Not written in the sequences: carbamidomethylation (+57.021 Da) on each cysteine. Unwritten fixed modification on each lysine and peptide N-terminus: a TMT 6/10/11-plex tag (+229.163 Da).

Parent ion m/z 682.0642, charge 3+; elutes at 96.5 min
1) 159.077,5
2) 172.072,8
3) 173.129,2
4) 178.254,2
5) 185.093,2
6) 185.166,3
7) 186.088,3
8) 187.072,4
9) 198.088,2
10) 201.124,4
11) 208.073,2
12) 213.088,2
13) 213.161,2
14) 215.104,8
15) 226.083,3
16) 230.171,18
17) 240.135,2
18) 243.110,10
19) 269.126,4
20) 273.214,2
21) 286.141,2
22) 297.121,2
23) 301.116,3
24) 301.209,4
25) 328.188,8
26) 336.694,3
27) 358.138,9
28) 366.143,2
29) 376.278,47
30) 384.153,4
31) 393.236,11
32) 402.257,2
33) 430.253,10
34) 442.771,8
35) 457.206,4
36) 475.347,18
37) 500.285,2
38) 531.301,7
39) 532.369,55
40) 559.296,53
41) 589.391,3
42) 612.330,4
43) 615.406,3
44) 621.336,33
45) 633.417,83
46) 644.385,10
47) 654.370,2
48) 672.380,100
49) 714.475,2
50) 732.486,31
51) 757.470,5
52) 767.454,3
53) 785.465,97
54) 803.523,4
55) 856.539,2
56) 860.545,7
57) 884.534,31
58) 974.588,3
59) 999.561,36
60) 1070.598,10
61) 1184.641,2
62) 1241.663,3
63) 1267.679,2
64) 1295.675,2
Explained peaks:
376.278 → y1+
475.347 → y2+
532.369 → y3+
633.417 → y4+
732.486 → y5+
803.523 → y6+
860.545 → y7+
974.588 → y8+
301.209 → b1+
430.253 → b2+
559.296 → b3+
672.380 → b4+
785.465 → b5+
884.534 → b6+
999.561 → b7+
1070.598 → b8+
1184.641 → b9+
1241.663 → b10+
615.406 → y4-H2O+
714.475 → y5-H2O+
654.370 → b4-H2O+
767.454 → b5-H2O+
1295.675 → b11-NH3+
273.214 → a1+
531.301 → a3+
644.385 → a4+
757.470 → a5+
856.539 → a6+
159.077 → int. TG
172.072 → int. NG
173.129 → int. VT-CO
185.166 → int. LV-CO
186.088 → int. AN
187.072 → int. DA
201.124 → int. VT
213.161 → int. LV
215.104 → int. VD
243.110 → int. ANG
286.141 → int. VDA
301.116 → int. DAN
328.188 → int. LVD
358.138 → int. DANG
230.171 → intact tag
Candidate peptides:
- AEEILVDANGAVTGVK (prob. 0.99)
Molecular formula: C84[13C]8H156N20[15N]2O29 | Precursor error: +4.4 ppm | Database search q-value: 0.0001 | Source protein: Urocanate reductase (Dhaf_4309, B8FUP4) | Observed mass: 2043.171 Da | Residues the ladder does not order: none

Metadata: Sample organism: Desulfitobacterium hafniense DCB-2. Experimental condition: strain: DCB-2; material: cells; extract: OFF-Gel peptide fraction; fraction: 01. Peptides were produced with trypsin as the protease. Spectra were recorded on Orbitrap Fusion Lumos using HCD fragmentation.